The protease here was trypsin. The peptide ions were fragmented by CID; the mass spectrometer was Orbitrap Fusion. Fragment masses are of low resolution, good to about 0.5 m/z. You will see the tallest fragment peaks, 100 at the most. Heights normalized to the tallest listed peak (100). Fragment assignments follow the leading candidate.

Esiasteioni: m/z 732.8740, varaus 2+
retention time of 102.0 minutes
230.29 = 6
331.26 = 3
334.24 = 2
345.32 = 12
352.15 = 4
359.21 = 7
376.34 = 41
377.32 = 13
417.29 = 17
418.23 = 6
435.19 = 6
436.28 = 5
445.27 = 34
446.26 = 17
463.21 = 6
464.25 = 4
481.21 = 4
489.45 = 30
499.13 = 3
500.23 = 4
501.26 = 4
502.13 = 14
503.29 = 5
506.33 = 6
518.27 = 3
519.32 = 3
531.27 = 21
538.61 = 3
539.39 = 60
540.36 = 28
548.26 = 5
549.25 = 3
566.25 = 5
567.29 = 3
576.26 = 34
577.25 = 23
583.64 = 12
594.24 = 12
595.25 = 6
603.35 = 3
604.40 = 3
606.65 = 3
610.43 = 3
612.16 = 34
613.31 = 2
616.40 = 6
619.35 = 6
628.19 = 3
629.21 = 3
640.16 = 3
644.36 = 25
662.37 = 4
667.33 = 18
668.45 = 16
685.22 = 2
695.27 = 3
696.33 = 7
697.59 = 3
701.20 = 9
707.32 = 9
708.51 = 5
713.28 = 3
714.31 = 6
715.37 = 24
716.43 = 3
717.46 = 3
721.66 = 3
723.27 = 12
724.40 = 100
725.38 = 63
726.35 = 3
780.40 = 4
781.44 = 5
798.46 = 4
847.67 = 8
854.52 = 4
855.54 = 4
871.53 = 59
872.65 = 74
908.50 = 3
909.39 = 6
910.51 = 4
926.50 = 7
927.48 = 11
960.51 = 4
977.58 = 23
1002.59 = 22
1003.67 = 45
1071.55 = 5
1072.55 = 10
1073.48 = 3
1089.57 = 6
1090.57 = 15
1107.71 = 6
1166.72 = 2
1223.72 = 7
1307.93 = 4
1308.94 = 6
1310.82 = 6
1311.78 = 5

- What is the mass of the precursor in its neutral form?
  1463.733 Da [(m/z − 1.00728) × 2].

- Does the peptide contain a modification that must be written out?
  Yes, report a TMT 6/10/11-plex tag on K10.

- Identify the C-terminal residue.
  K = lysine.

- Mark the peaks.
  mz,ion
539.39,y2
871.53,y5
376.34,y1
576.26,b5-H2O
612.16,y8^2
445.27,b4-H2O
540.36,y2 13C
1002.59,y6
667.33,y3
502.13,y6^2
377.32,y1 13C
594.24,b5
583.64,y7^2
723.27,b6-H2O
1072.55,b9-NH3
926.50,b8
595.25,b5 13C
463.21,b4
1089.57,b9
435.19,a4
909.39,b8-NH3
1071.55,b9-H2O
798.46,b7
780.40,b7-H2O
854.52,y5-NH3
908.50,b8-H2O
1073.48,b9-NH3 13C

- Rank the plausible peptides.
  EIGYMFGQYK(tmt)
Probability correct: 0.99

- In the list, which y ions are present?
  y1, y2, y3, y5, y6, y7 and y8.